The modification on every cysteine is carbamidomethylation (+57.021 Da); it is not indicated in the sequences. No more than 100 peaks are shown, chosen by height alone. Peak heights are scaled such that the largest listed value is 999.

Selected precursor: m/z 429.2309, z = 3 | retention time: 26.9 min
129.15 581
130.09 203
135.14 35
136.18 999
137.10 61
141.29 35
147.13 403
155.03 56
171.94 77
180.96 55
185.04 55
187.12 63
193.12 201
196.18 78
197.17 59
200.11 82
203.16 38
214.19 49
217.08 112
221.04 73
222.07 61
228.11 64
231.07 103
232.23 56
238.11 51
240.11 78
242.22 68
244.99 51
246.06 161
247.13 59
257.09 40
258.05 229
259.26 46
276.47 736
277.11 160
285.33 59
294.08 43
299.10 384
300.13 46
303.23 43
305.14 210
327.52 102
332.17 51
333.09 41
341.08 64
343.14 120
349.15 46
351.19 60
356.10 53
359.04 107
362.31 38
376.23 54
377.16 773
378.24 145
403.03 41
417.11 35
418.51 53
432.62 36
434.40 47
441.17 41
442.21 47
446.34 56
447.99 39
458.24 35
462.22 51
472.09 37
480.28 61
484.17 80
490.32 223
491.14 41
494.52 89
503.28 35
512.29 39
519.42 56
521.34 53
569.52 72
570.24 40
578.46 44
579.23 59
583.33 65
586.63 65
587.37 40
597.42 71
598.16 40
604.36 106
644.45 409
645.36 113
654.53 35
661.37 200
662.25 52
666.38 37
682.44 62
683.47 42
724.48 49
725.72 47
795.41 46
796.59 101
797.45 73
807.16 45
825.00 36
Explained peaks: 147.13 y1, 377.16 y3, 490.32 y4, 604.36 y5, 661.37 y6, 494.52 y8^2, 242.22 b2, 299.10 b3, 462.22 b4, 682.44 b6, 129.15 y1-H2O, 214.19 a2, 136.18 immonium Y, 378.24 y3 M+1, 491.14 y4 M+1, 662.25 y6 M+1
Putative peptide: LKGYYGNITEK
Match confidence: 0.99
Precursor mass error: -0.4 ppm
Explained intensity: 39%
Cleavages seen: 8 of 10
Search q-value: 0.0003
Protein's organism: Methylorubrum extorquens
Precursor neutral mass: 1284.671 Da
Residues the ladder does not order: L1-K2, T9-E10

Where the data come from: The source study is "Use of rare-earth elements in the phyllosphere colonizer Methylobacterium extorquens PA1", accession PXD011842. The sample under study is from Methylorubrum extorquens PA1. The sample: strain: PA1; material: bacterial cells. Digestion enzyme: trypsin. Tandem mass spectra were obtained on Orbitrap Fusion by means of HCD fragmentation. Fragment m/z values are accurate only to about 0.5.